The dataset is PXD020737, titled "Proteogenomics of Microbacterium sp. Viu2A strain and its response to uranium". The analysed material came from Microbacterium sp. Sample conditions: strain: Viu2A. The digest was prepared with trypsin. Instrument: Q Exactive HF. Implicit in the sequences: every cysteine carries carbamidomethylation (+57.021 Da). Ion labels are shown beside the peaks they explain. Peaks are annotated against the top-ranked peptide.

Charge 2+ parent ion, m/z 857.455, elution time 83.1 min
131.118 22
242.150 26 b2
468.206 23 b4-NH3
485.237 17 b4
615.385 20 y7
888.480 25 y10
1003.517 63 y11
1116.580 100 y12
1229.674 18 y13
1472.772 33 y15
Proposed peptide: LQNEILDASN[Deamidated]GLGAAVK [85%]
Formula: C73H124N20O27 | Calculated monoisotopic mass: 1712.8945 Da | Bonds covered: 6 of 16 | Observed mass: 1712.895 Da | Residues whose order the peaks leave open: L1-Q2, N3-E4, A8-N10, G11-K17